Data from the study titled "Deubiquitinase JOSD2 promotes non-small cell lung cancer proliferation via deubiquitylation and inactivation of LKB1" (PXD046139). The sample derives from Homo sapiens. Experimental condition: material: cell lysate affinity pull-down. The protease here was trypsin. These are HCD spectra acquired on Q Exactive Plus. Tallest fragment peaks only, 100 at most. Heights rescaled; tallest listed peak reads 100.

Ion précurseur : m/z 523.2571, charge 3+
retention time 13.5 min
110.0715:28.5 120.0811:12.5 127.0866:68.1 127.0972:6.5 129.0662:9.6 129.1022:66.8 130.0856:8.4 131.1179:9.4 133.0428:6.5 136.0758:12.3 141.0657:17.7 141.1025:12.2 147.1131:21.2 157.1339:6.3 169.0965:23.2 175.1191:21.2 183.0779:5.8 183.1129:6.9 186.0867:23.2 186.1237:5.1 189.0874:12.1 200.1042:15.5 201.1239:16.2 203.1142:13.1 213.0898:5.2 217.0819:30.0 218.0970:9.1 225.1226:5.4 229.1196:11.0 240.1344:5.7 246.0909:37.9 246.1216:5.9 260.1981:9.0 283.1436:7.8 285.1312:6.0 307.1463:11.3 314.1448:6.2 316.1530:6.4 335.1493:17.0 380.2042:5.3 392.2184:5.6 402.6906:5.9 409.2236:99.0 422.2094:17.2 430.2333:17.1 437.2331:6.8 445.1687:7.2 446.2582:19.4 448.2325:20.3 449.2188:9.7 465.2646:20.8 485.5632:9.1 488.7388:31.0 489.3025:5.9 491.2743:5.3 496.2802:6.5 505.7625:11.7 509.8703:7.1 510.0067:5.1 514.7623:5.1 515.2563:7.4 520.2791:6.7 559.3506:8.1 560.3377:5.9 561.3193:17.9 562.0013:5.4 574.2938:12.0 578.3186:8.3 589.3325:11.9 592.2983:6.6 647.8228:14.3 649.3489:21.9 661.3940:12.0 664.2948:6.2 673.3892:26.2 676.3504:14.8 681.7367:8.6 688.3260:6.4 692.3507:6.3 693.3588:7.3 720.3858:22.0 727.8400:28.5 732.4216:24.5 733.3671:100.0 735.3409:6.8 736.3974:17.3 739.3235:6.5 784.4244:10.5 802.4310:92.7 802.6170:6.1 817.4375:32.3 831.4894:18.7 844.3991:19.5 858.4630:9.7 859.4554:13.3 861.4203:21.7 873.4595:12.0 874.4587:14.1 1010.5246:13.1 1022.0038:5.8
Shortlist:
1) IC(+57.02)FHHHFSVVER (90%)
Mods: carbamidomethylation on C2
Elemental formula: C71H102N22O17S
Protein: AP-3 complex subunit delta-1 (AP3D1, O14617)
Position in protein: 1088-1099
Order taken from the database: S8-E11
Matched peaks: immonium H 110.0715, immonium F 120.0811, immonium C(cam) 133.0428, y(1) 175.1191, y(7)^2+ 437.2331, y(11)^3+ 485.5632, y(8)^2+ 505.7625, y(9)^2+ 574.2938, y(5) 589.3325, y(10)^2+ 647.8228, b(11)-H2O^2+ 688.3260, y(11)^2+ 727.8400, y(6) 736.3974, y(7) 873.4595, y(8) 1010.5246